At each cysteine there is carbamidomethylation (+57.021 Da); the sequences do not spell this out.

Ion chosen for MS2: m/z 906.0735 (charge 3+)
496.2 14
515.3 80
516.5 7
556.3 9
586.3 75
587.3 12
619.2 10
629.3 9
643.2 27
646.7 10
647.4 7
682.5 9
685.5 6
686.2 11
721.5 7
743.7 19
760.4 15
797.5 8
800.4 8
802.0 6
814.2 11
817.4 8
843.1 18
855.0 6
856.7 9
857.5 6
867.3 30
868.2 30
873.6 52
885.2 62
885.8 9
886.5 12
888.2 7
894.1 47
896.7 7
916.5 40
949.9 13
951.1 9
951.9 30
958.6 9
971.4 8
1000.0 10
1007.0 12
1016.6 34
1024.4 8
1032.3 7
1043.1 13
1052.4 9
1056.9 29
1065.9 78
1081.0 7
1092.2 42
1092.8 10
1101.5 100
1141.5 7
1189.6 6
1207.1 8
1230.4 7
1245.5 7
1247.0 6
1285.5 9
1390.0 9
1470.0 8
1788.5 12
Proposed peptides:
#1 LILTDNGSAPTFCS[Phospho]DDEDVAPLSAK, 0.85
Modifications: phosphorylation on S14
Molecular formula: C112H179N28O46PS
Theoretical neutral mass: 2715.1987 Da
Backbone bonds with an ion: 12 of 24
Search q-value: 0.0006
Taxon: Mus musculus
Precursor neutral mass: 2715.199 Da
Order not shown by the fragments: L3-D5, N6-S8, P10-T11, C13-D16, P21-A24
Interpreted peaks:
m/z 515.3: y5
m/z 556.3: b5
m/z 586.3: y6
m/z 587.3: y6 isotope
m/z 685.5: y7
m/z 743.7: y13 2+
m/z 797.5: b8-NH3
m/z 800.4: y8
m/z 814.2: b8
m/z 817.4: y14 2+
m/z 857.5: a9
m/z 867.3: y16-H3PO4 2+ or b9-H2O
m/z 873.6: p-H3PO4 3+
m/z 885.2: b9 or b16-H2O 2+
m/z 894.1: b16 2+
m/z 916.5: y16 2+
m/z 949.9: b17-H2O 2+
m/z 951.9: y17 2+
m/z 1016.6: b18 2+
m/z 1032.3: y20-H3PO4 2+
m/z 1052.4: b20-H3PO4 2+
m/z 1056.9: b19-H2O 2+
m/z 1065.9: b19 2+
m/z 1081.0: y20 2+
m/z 1101.5: b20 2+
m/z 1230.4: b12
m/z 1245.5: y23 2+
m/z 1285.5: b24 2+

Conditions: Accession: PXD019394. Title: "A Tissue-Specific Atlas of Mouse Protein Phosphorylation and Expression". The sample was taken from Mus musculus. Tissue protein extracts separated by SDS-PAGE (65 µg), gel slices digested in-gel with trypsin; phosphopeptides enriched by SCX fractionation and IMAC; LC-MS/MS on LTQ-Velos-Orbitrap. Sample details: run type: fraction series; material: testis; extract: phosphopeptides, SCX-IMAC enrichment; fraction: 3. The digestion used trypsin. Peptide fragmentation: CID. Fragment masses are of low resolution, good to about 0.5 m/z.